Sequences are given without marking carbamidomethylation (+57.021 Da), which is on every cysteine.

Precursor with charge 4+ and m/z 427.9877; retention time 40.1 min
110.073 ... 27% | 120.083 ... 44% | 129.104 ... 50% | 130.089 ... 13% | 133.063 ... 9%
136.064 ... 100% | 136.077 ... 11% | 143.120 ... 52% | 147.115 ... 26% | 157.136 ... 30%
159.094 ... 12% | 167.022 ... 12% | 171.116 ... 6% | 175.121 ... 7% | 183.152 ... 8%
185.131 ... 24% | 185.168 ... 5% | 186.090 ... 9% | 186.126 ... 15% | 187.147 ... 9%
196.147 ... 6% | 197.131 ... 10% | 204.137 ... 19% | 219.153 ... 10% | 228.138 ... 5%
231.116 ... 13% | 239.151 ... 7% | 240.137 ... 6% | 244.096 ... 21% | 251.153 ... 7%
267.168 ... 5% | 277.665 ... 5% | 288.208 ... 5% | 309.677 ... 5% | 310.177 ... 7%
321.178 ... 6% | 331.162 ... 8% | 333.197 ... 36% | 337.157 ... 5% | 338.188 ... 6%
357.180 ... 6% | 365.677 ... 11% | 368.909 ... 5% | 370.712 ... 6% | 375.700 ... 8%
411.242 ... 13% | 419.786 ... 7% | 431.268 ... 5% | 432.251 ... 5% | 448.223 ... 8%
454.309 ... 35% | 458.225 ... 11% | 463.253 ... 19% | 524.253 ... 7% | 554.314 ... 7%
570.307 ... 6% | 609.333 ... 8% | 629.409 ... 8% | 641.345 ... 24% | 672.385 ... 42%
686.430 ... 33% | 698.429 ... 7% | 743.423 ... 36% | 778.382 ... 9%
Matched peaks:
y(1) +K	147.115
y(2) +W	333.197
y(3) +D	448.223
y(7)	778.382
y(8)++ +H	458.225
b(2) +DQ	244.096
y(1)-H2O	129.104
y(1)-NH3	130.089
imm(H)	110.073
imm(W)	159.094
Peptide: DQKPLVIHATSADWK (prob. 90%)
Mods: none
Elemental formula: C77H121N21O23
Mass error: +15.9 ppm
Explained intensity: 22%
Bonds covered: 6 of 14
Observed mass: 1707.922 Da

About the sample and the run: The sample: material: bacterial cells; medium: meat simulation medium; time: exponential growth phase. The enzyme used for digestion was trypsin. Acquisition: HCD on Q Exactive HF-X.